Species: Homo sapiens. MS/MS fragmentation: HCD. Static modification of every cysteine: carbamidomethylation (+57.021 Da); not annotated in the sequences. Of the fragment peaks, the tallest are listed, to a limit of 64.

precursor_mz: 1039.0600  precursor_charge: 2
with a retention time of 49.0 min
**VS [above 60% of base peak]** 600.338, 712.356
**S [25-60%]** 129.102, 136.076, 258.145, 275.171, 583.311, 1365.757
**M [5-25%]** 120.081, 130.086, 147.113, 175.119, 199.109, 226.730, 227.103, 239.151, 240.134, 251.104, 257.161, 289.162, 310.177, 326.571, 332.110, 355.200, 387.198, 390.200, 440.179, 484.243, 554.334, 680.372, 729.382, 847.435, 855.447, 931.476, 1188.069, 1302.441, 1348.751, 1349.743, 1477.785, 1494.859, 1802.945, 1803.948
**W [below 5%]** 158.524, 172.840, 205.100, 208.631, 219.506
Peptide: PEKEVEPALELLEPIDQK
Certainty: almost certain
Modified residues: none; Intensity explained: 73%; Bond coverage: 10 of 17; Neutral mass: 2076.105 Da
Peaks accounted for: y1-H2O+ (129.102) | y1-NH3+ (130.086) | y1+ (147.113) | a2+ (199.109) | b2+ (227.103) | y2-H2O+ (257.161) | y2-NH3+ (258.145) | y2+ (275.171) | b3+ (355.200) | y3+ (390.200) | b4+ (484.243) | b5+ (583.311) | y5+ (600.338) | b6+ (712.356) | y6+ (729.382) | b12+ (1348.751) | b12+ isotope (1349.743) | y12+ (1365.757) | b13+ (1477.785) | b16+ (1802.945) | b16+ isotope (1803.948)